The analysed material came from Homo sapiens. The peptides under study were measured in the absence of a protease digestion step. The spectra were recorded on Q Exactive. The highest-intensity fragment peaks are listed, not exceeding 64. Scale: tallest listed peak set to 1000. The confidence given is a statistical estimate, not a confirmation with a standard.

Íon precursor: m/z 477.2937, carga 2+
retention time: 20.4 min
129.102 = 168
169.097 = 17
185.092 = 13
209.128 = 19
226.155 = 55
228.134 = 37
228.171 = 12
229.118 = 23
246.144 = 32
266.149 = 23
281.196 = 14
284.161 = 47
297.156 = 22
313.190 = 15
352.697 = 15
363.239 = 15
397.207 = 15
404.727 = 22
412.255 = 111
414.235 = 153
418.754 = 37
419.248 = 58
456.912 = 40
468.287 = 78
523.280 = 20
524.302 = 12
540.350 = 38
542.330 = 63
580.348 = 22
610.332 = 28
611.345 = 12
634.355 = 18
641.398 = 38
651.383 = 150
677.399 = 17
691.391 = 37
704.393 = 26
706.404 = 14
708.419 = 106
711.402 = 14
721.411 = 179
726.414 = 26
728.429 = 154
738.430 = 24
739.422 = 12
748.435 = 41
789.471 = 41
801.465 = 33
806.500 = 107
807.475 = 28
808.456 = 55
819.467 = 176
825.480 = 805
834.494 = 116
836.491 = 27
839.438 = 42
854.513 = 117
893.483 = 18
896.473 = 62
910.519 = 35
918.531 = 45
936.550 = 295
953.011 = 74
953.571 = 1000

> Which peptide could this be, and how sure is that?
KPSVKPAQV, probability 0.99

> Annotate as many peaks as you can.
ion	m/z
b2-NH3+	209.13
b2+	226.16
y2-H2O+	228.13
y2-NH3+	229.12
y2+	246.14
int PSV-H2O	266.15
int PSV	284.16
int PAQ	297.16
b3+	313.19
y4-NH3+	397.21
y8-NH3++	404.73
b4+	412.26
y4+	414.24
b8++	418.75
precursor-H2O++	468.29
b5+	540.35
y5+	542.33
int PSVKPA	580.35
y6+	641.40
y7-NH3+	711.40
y7+	728.43
y8-H2O+	807.48
y8-NH3+	808.46
b8-NH3+	819.47
y8+	825.48
b8+	836.49